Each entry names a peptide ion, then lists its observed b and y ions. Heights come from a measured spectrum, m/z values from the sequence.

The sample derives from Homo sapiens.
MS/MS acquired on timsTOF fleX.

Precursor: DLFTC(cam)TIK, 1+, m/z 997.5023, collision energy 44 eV
BEGIN PEAKS
[477.234,100] "b(4)"
[521.275,64] "y(4)"
[637.265,42] "b(5)"
[260.197,40] "y(2)"
[882.475,29] "y(7)"
[622.323,28] "y(5)"
END PEAKS

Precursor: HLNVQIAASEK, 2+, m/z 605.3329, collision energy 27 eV
BEGIN PEAKS
[592.320,100] "b(5)"
[845.473,58] "y(8)"
[746.404,50] "y(7)"
[959.516,48] "y(9)"
[705.404,41] "b(6)"
[776.441,40] "b(7)"
[847.478,38] "b(8)"
[1063.553,33] "b(10)"
[505.262,31] "y(5)"
[934.510,31] "b(9)"
[1072.600,28] "y(10)"
[251.150,25] "b(2)"
END PEAKS

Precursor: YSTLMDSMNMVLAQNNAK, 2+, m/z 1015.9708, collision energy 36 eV
BEGIN PEAKS
[446.236,100] "y(4)"
[645.331,100] "y(6)"
[465.234,65] "b(4)"
[857.484,62] "y(8)"
[711.302,60] "b(6)"
[929.374,47] "b(8)"
[758.416,45] "y(7)"
[1102.567,38] "y(10)"
[1273.526,37] "b(11)"
[574.294,32] "y(5)"
[798.334,9] "b(7)"
[1174.458,9] "b(10)"
END PEAKS

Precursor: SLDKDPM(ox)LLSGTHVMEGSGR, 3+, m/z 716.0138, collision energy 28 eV
BEGIN PEAKS
[973.459,100] "y(18) 2+"
[851.898,74] "y(16) 2+"
[1173.582,73] "b(11)"
[745.858,70] "y(14) 2+"
[559.256,61] "y(11) 2+"
[559.272,60] "b(5)"
[735.345,50] "y(7)"
[1117.505,37] "y(11)"
[636.277,33] "y(6)"
[872.404,33] "y(8)"
END PEAKS

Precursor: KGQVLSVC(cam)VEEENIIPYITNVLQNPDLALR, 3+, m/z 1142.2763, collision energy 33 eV
BEGIN PEAKS
[1098.605,100] "y(19) 2+"
[677.378,91] "y(12) 2+"
[849.940,79] "b(15) 2+"
[684.404,77] "y(6)"
[793.398,76] "b(14) 2+"
[736.856,64] "b(13) 2+"
[798.447,64] "y(7)"
[863.978,62] "y(15) 2+"
[1087.064,57] "b(19) 2+"
[1193.620,54] "b(21) 2+"
[926.505,47] "y(8)"
[1250.162,26] "b(22) 2+"
[1138.658,12] "y(10)"
[1506.789,11] "y(26) 2+"
END PEAKS

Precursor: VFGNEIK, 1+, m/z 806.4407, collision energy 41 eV
BEGIN PEAKS
[418.208,100] "b(4)"
[503.282,69] "y(4)"
[260.197,68] "y(2)"
[560.304,59] "y(5)"
[660.335,59] "b(6)"
[547.251,38] "b(5)"
END PEAKS

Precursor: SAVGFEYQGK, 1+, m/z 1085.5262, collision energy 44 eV
BEGIN PEAKS
[624.299,100] "y(5)"
[315.166,68] "b(4)"
[828.389,47] "y(7)"
[771.367,35] "y(6)"
[882.399,28] "b(8)"
[939.421,14] "b(9)"
[495.256,11] "y(4)"
[927.457,11] "y(8)"
END PEAKS

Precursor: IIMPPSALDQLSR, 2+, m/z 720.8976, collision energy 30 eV
BEGIN PEAKS
[227.175,100] "b(2)"
[618.321,97] "y(5)"
[375.235,91] "y(3)"
[731.405,71] "y(6)"
[802.442,64] "y(7)"
[639.353,61] "b(6)"
[1214.620,61] "y(11)"
[503.294,59] "y(4)"
[1083.579,58] "y(10)"
[358.216,48] "b(3)"
[986.527,39] "y(9)"
[1066.560,37] "b(10)"
[823.475,10] "b(8)"
[889.474,10] "y(8)"
END PEAKS

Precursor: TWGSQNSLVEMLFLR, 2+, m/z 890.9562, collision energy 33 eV
BEGIN PEAKS
[560.246,100] "b(5)"
[679.396,99] "y(5)"
[288.203,87] "y(2)"
[874.405,59] "b(8)"
[973.474,59] "b(9)"
[1436.757,59] "y(12)"
[1102.516,56] "b(10)"
[288.134,54] "b(2)"
[1221.666,54] "y(10)"
[1493.778,45] "y(13)"
[1233.557,29] "b(11)"
[907.507,26] "y(7)"
END PEAKS

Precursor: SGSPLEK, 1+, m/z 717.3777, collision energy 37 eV
BEGIN PEAKS
[573.324,100] "y(5)"
[571.272,79] "b(6)"
[486.292,70] "y(4)"
[389.239,56] "y(3)"
[329.146,36] "b(4)"
[630.346,30] "y(6)"
END PEAKS

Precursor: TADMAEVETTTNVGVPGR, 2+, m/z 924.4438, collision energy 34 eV
BEGIN PEAKS
[428.262,100] "y(4)"
[900.490,94] "y(9)"
[485.283,73] "y(5)"
[329.193,62] "y(3)"
[698.394,56] "y(7)"
[1130.580,50] "y(11)"
[1229.648,48] "y(12)"
[799.442,43] "y(8)"
[718.308,41] "b(7)"
[1049.446,33] "b(10)"
[1001.537,22] "y(10)"
END PEAKS

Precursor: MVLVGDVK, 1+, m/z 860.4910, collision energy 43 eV
BEGIN PEAKS
[517.298,100] "y(5)"
[630.382,84] "y(6)"
[443.269,76] "b(4)"
[615.317,67] "b(6)"
[361.208,66] "y(3)"
[418.230,51] "y(4)"
[714.385,51] "b(7)"
[344.200,50] "b(3)"
[246.181,25] "y(2)"
END PEAKS

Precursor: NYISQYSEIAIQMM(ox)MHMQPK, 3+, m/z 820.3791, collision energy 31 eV
BEGIN PEAKS
[391.198,100] "b(3)"
[1091.512,100] "y(18) 2+"
[1034.970,80] "y(17) 2+"
[978.936,73] "b(16) 2+"
[991.454,59] "y(16) 2+"
[802.377,44] "y(13) 2+"
[918.399,31] "y(7)"
[1108.486,10] "b(18) 2+"
END PEAKS